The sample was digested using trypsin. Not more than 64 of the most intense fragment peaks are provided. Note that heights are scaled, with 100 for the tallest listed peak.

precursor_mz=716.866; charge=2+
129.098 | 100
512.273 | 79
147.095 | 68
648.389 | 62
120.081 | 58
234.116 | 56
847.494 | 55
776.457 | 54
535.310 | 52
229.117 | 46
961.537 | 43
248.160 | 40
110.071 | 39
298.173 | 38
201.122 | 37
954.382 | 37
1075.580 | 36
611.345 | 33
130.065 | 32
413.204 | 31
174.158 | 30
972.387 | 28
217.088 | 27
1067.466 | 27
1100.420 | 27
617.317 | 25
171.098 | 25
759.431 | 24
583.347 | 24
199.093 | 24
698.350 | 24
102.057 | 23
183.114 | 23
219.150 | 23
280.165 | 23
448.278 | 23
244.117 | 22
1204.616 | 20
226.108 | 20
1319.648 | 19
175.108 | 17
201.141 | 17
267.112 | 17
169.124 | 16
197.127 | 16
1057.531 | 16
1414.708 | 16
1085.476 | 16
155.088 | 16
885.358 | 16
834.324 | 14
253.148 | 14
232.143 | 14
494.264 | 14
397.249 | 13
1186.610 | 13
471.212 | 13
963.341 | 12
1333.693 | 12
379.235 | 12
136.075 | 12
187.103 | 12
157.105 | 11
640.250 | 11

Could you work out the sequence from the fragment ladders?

Precursor: m/z 716.866; charge: 2+; neutral mass: 1431.717 Da.

Start at 19.018 (water plus a proton) and follow the y series from the C-terminus:
y2 248.160: +229.142 = a gap (could be K + T, in either order)
y4 448.278: +200.118 = a gap (could be L/I + S, or T + V, in either order)
y5 535.310: +87.032 = S
y6 648.389: +113.079 = L/I
y7 776.457: +128.068 = Q
y8 847.494: +71.037 = A
y9 961.537: +114.043 = N
y10 1075.580: +114.043 = N
y11 1204.616: +129.036 = E
y12 1319.648: +115.032 = D
From the end of the y ladder to the whole peptide (MH+): 113.08 = L/I

Result: LDENNAQLS[200.118][229.142], incomplete where a mass is shown. Leu and Ile weigh the same, so both are written L.

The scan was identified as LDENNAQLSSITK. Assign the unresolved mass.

200.118 = SI (calculated 200.116)
229.142 = TK (calculated 229.143)
Total: 1431.721 Da calculated, 1431.717 Da from the precursor.

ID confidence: 0.99
Marked peaks:
102.06,immonium E
201.12,a2
229.12,b2
248.16,y2
448.28,y4
535.31,y5
640.25,b6-NH3
648.39,y6
759.43,y7-NH3
776.46,y7
847.49,y8
961.54,y9
1075.58,y10
1186.61,y11-H2O
1204.62,y11
1319.65,y12